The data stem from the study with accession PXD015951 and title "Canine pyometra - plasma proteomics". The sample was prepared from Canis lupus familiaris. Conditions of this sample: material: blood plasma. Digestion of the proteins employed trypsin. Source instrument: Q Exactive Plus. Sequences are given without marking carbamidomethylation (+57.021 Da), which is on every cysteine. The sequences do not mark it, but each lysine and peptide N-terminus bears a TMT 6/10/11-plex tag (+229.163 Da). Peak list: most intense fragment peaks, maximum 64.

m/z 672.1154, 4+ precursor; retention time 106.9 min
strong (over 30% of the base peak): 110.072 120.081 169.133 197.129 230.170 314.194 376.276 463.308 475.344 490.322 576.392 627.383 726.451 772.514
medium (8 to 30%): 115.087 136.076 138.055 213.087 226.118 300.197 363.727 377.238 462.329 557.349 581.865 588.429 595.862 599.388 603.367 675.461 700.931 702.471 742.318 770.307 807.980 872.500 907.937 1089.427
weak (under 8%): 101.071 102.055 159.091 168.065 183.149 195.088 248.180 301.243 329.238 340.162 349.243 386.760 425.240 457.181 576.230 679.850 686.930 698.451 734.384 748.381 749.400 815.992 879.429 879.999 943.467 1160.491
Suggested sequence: FLHVPDTFDGHFDGVPVISK [firm]
PTMs: only the fixed ones | Chemical formula: C121[13C]8H191N27[15N]2O33 | Matched intensity: 71% | Bonds covered: 13 of 19 | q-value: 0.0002 | Stretches of unproven order: P5-G10, F12-D13
Matched peaks: 376.276: y1+, 463.308: y2+, 576.392: y3+, 675.461: y4+, 772.514: y5+, 386.760: y5++, 377.238: b1+, 490.322: b2+, 627.383: b3+, 314.194: b3++, 726.451: b4+, 363.727: b4++, 679.850: b10++, 748.381: b11++, 879.429: b13++, 907.937: b14++, 349.243: a1+, 462.329: a2+, 599.388: a3+, 698.451: a4+, 169.133: internal VP-CO, 195.088: internal GH, 197.129: internal VP, 213.087: internal PD, 457.181: internal FDGH, 576.230: internal PDTFD, 110.072: H immonium, 120.081: F immonium, 230.170: tag ion